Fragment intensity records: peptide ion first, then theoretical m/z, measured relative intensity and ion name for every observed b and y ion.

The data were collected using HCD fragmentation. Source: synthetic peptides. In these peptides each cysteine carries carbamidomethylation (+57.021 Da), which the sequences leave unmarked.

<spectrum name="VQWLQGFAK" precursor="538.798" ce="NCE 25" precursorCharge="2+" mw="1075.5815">
<mzs>147.113 218.150 228.134 332.195 365.218 414.214 422.240 425.235 489.264 527.298 550.298 655.356 663.382 712.378 849.462 859.446 930.483 977.520</mzs>
<intensities>17 24 489 5 10 68 74 31 90 16 93 6 175 2 999 7 5 29</intensities>
<label>"y1" "y2" "b2" "y6++" "y3" "b3" "y4" "y7++" "y8++" "b4" "y5" "b5" "y6" "b6" "y7" "b7" "b8" "y8"</label>
</spectrum>

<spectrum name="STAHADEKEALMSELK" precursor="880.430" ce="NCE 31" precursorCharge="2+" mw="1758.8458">
<mzs>147.113 260.197 389.239 397.183 468.220 476.271 577.278 583.247 607.312 686.314 712.290 720.396 750.872 786.390 791.433 807.377 920.476 1040.464 1048.571 1153.548 1177.613 1284.589 1292.640 1363.677 1371.621 1500.663</mzs>
<intensities>149 375 47 464 296 238 55 322 207 54 214 45 999 469 179 245 66 172 178 245 234 136 410 487 60 160</intensities>
<label>"y1" "y2" "y3" "b4" "b5" "y4" "b11++" "b6" "y5" "b13++" "b7" "y6" "y13++" "y14++" "y7" "b15++" "y8" "b10" "y9" "b11" "y10" "b12" "y11" "y12" "b13" "b14"</label>
</spectrum>

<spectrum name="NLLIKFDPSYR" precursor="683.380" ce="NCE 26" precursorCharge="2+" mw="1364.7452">
<mzs>175.119 228.134 341.218 454.302 456.732 513.274 522.267 569.816 582.397 626.358 637.294 729.466 784.362 844.493 912.457 1025.542 1138.625 1191.641</mzs>
<intensities>34 223 468 140 51 68 999 225 14 27 83 45 295 494 377 280 86 10</intensities>
<label>"y1" "b2" "b3" "b4" "y7++" "y8++" "y4" "y9++" "b5" "y10++" "y5" "b6" "y6" "b7" "y7" "y8" "y9" "b10"</label>
</spectrum>

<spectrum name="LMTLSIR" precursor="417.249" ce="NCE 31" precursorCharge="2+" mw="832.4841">
<mzs>175.119 244.663 245.132 288.203 295.187 346.180 375.235 488.319 589.367 720.407</mzs>
<intensities>76 3 87 21 3 22 147 150 999 277</intensities>
<label>"y1" "y4++" "b2" "y2" "y5++" "b3" "y3" "y4" "y5" "y6"</label>
</spectrum>

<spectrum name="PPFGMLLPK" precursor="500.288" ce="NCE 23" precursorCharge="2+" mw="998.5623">
<mzs>147.113 195.113 244.166 342.181 357.250 399.203 403.236 451.762 470.334 530.243 601.374 643.327 658.396 756.411 805.464 902.517</mzs>
<intensities>28 45 794 32 45 11 43 999 8 37 11 131 67 686 127 295</intensities>
<label>"y1" "b2" "y2" "b3" "y3" "b4" "y7++" "y8++" "y4" "b5" "y5" "b6" "y6" "b7" "y7" "y8"</label>
</spectrum>

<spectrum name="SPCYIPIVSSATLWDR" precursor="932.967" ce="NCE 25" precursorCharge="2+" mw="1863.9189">
<mzs>175.119 185.092 290.146 345.123 476.225 508.186 589.309 621.270 622.835 679.377 690.357 718.323 761.394 831.407 840.924 848.426 889.451 930.475 935.458 1017.507 1034.526 1147.611 1244.663 1276.624 1357.747 1389.708 1520.811 1680.841 1690.815</mzs>
<intensities>10 8 7 35 16 209 6 393 24 16 12 9 7 14 13 18 16 30 68 7 44 17 999 2 87 6 40 17 2</intensities>
<label>"y1" "b2" "y2" "b3" "y3" "b4" "y4" "b5" "y11++" "y12++" "y5" "b6" "y6" "b7" "y14++" "y7" "y15++" "b8" "y8" "b9" "y9" "y10" "y11" "b12" "y12" "b13" "y13" "y14" "b15"</label>
</spectrum>

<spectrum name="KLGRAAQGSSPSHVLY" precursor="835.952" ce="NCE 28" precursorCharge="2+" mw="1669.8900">
<mzs>182.081 455.309 478.767 531.293 570.810 597.383 639.339 688.873 715.363 715.377 725.442 745.415 771.905 802.409 869.495 956.527 1140.612 1277.671</mzs>
<intensities>10 9 12 29 21 19 616 999 70 70 13 706 21 16 16 57 47 16</intensities>
<label>"y1" "b4" "b10++" "y4" "b12++" "b6" "b13++" "b14++" "y14++" "y6" "b7" "b15++" "y15++" "y7" "b9" "b10" "b12" "b13"</label>
</spectrum>

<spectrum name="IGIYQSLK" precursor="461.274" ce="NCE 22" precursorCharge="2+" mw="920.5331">
<mzs>147.113 171.113 260.197 284.197 319.679 347.229 376.221 404.732 447.260 475.287 575.319 638.351 662.351 751.435 775.435 808.456</mzs>
<intensities>61 328 18 133 7 69 247 19 18 124 10 602 14 341 11 999</intensities>
<label>"y1" "b2" "y2" "b3" "y5++" "y3" "y6++" "y7++" "b4" "y4" "b5" "y5" "b6" "y6" "b7" "y7"</label>
</spectrum>

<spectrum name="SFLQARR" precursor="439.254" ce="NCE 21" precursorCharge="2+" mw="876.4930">
<mzs>175.119 235.108 265.662 322.204 348.192 395.738 402.257 476.250 530.316 643.400 703.389</mzs>
<intensities>999 919 155 474 275 147 283 68 241 226 862</intensities>
<label>"y1" "b2" "y4++" "y5++" "b3" "y6++" "y3" "b4" "y4" "y5" "b6"</label>
</spectrum>

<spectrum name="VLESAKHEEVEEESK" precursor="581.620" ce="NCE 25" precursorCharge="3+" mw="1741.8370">
<mzs>147.113 213.160 234.145 342.202 447.738 492.230 512.259 558.246 561.793 621.273 622.294 657.812 690.836 701.328 720.341 755.357 765.850 798.873 822.392 849.384 978.426 1115.485</mzs>
<intensities>18 258 87 29 29 22 30 34 22 42 36 41 14 241 48 105 999 21 285 32 19 19</intensities>
<label>"y1" "b2" "y2" "b3" "b8++" "y4" "b9++" "y9++" "b10++" "y5" "y10++" "y11++" "b12++" "y12++" "y6" "b13++" "y13++" "b14++" "y14++" "y7" "y8" "y9"</label>
</spectrum>

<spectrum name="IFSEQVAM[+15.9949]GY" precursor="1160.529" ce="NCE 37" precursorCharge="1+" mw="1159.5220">
<mzs>182.081 239.103 261.160 348.192 386.138 457.175 477.234 556.244 605.293 704.361 775.398</mzs>
<intensities>57 90 999 467 305 85 186 67 143 43 14</intensities>
<label>"y1" "y2" "b2" "b3" "y3" "y4" "b4" "y5" "b5" "b6" "b7"</label>
</spectrum>